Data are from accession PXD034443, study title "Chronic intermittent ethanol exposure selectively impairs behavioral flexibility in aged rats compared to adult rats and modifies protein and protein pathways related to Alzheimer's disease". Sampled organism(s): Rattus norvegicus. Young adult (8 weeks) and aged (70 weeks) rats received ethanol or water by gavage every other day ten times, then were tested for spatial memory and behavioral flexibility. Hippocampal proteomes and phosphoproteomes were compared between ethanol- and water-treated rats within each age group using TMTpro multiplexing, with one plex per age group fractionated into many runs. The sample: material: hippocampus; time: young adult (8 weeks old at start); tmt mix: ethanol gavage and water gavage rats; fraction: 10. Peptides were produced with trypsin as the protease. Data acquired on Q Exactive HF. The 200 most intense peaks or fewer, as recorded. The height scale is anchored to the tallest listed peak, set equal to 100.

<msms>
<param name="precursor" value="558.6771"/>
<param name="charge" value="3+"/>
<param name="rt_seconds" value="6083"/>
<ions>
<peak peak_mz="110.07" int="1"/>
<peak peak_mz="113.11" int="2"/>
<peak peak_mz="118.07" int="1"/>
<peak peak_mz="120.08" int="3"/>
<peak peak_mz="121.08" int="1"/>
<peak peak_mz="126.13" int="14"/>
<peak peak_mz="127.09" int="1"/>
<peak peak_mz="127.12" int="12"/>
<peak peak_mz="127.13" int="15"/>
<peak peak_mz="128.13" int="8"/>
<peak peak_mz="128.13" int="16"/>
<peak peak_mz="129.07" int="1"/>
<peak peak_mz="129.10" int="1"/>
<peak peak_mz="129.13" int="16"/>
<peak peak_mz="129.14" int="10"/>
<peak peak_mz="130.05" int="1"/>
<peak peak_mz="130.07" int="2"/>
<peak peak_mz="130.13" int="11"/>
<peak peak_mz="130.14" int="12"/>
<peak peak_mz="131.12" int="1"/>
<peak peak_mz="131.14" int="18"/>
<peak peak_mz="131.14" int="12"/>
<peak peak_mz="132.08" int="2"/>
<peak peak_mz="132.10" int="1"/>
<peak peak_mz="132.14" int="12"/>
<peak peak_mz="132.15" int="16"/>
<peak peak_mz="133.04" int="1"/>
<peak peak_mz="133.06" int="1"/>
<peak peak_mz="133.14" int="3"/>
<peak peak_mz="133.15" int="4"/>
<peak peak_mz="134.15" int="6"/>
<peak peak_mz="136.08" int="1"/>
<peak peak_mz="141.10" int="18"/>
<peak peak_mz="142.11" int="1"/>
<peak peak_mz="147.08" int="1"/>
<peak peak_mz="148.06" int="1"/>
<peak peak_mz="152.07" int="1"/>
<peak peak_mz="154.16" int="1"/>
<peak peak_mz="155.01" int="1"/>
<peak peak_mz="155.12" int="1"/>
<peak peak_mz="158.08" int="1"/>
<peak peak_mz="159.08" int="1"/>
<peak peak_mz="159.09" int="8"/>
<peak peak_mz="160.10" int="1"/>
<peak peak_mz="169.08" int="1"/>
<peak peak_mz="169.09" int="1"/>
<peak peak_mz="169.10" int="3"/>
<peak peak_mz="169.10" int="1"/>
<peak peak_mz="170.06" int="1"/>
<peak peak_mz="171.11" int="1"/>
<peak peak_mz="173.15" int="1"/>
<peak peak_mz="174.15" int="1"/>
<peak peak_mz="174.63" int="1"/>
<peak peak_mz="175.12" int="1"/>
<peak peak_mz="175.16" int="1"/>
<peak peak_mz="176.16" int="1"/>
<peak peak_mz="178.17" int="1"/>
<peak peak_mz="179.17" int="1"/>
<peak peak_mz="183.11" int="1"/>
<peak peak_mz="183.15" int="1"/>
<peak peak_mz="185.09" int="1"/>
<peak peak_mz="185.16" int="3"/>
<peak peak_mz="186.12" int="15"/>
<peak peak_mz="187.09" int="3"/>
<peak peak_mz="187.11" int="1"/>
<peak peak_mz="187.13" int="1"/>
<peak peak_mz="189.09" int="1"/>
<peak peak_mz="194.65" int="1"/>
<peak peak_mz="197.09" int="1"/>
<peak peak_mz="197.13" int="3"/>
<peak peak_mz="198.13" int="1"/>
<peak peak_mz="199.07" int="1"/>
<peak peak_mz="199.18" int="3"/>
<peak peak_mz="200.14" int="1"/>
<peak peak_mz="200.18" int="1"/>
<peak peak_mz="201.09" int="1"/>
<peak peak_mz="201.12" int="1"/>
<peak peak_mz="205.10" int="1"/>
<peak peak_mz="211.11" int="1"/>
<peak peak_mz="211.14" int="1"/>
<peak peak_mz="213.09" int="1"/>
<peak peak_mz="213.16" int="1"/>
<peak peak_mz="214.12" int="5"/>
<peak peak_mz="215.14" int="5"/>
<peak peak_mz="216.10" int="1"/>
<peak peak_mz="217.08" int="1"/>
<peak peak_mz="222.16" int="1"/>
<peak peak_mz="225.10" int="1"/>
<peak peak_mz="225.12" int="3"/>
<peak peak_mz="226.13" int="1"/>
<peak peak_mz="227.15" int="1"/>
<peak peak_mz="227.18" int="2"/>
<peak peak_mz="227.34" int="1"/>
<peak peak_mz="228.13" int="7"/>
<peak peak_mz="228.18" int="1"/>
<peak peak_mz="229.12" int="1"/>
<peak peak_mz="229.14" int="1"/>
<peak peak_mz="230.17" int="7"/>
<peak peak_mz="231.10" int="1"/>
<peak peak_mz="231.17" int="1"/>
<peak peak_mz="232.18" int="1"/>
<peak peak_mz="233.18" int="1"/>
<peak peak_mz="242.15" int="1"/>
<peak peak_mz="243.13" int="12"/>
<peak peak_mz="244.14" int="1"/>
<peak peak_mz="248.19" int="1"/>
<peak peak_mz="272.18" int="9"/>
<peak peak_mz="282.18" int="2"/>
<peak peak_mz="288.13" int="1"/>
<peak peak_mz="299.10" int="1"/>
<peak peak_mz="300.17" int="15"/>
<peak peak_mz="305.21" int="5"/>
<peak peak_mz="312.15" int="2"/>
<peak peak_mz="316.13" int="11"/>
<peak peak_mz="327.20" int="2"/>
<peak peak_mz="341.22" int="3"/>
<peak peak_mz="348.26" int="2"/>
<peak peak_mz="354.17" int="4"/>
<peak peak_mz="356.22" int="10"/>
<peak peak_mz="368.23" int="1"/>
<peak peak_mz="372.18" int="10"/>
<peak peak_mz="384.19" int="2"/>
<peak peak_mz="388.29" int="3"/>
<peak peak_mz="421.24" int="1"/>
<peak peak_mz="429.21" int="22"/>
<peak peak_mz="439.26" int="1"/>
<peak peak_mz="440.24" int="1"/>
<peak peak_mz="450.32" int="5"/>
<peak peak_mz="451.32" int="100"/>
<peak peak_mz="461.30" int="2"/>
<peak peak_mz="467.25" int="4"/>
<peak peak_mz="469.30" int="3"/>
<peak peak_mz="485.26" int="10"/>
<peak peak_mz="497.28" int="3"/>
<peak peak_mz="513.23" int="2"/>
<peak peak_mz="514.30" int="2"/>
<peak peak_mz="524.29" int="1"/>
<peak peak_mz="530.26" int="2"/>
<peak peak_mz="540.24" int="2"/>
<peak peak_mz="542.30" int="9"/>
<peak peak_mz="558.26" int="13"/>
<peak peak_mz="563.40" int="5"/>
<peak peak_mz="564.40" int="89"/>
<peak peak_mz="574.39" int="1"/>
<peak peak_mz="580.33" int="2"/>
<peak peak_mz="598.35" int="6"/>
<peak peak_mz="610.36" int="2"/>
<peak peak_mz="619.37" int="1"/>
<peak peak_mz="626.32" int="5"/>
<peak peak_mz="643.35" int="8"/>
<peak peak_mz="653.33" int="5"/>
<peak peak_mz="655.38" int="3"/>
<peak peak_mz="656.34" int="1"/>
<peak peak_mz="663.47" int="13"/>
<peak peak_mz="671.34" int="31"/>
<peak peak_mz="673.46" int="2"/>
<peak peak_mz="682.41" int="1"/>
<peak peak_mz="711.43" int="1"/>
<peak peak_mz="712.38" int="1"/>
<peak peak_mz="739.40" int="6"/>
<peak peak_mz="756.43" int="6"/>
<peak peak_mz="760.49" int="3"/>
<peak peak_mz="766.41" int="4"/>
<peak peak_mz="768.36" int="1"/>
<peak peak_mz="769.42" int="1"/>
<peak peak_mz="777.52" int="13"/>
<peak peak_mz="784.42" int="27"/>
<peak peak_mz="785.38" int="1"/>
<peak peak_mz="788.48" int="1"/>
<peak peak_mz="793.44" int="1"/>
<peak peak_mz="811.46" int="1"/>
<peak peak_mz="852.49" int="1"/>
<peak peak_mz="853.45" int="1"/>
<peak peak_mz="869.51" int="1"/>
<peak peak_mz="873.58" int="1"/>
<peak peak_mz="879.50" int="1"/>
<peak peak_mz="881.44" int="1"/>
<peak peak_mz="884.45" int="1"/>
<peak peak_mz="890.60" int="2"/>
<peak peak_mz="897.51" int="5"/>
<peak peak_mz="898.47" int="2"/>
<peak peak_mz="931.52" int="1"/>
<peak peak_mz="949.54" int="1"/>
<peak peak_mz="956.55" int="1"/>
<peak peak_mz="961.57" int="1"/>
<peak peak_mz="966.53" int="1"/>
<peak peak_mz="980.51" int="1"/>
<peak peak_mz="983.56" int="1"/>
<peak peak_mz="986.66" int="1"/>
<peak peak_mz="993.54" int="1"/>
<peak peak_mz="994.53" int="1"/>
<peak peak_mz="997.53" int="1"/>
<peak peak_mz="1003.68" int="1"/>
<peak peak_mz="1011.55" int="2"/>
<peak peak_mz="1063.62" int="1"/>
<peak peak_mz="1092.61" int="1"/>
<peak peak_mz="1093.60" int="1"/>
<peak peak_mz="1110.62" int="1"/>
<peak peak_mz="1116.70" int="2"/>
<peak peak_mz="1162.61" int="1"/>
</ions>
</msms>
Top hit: IWELELINVLK(tmtpro), 99%
Modified residues: a TMTpro tag on K11
Formula: C74[13C]7H133N15[15N]2O20
Precursor error: +0.4 ppm
Bond coverage: 9 of 10
Peak annotations:
m/z 451.32: y1
m/z 564.40: y2
m/z 671.34: b5
m/z 784.42: b6
m/z 429.21: b3
m/z 131.14: tag reporter
m/z 128.13: tag reporter
m/z 129.13: tag reporter
m/z 132.15: tag reporter
m/z 127.13: tag reporter
m/z 186.12: internal NV-CO
m/z 300.17: b2
m/z 126.13: tag reporter
m/z 558.26: internal WELE
m/z 777.52: y4
m/z 663.47: y3
m/z 127.12: tag reporter
m/z 132.14: tag reporter
m/z 131.14: tag reporter
m/z 130.14: tag reporter
m/z 243.13: internal EL
m/z 130.13: tag reporter
m/z 316.13: internal WE
m/z 356.22: internal LEL
m/z 129.14: tag reporter
m/z 372.18: internal ELE
m/z 485.26: internal ELEL
m/z 272.18: a2
m/z 542.30: b4
m/z 159.09: imm. W
m/z 128.13: tag reporter
m/z 643.35: a5
m/z 228.13: internal IN
m/z 756.43: a6
m/z 134.15: tag reporter
m/z 653.33: b5-H2O
m/z 305.21: cleaved tag
m/z 215.14: internal EL-CO
m/z 897.51: b7
m/z 214.12: internal NV
m/z 354.17: internal ELE-H2O
m/z 766.41: b6-H2O
m/z 133.15: tag reporter
m/z 225.12: internal EL-H2O
m/z 199.18: internal LI-CO
m/z 133.14: tag reporter
m/z 469.30: internal LELI
m/z 185.16: internal VL-CO
m/z 341.22: internal LIN
m/z 760.49: y4-NH3
m/z 327.20: internal INV
m/z 227.18: internal LI
m/z 1011.55: b8
m/z 514.30: a4
m/z 890.60: y5
m/z 524.29: b4-H2O
m/z 288.13: internal WE-CO
m/z 1110.62: b9
m/z 994.53: b8-NH3
m/z 873.58: y5-NH3
m/z 213.16: internal VL
m/z 200.14: internal IN-CO
m/z 244.14: internal EL isotope
m/z 879.50: b7-H2O
m/z 869.51: a7
m/z 187.13: internal NV-CO isotope
m/z 160.10: imm. W isotope
m/z 229.14: internal IN isotope
m/z 986.66: y6-NH3
m/z 993.54: b8-H2O
m/z 1003.68: y6
m/z 226.13: internal EL-H2O isotope
m/z 983.56: a8
m/z 200.18: internal LI-CO isotope
m/z 1092.61: b9-H2O
m/z 1093.60: b9-NH3
m/z 228.18: internal LI isotope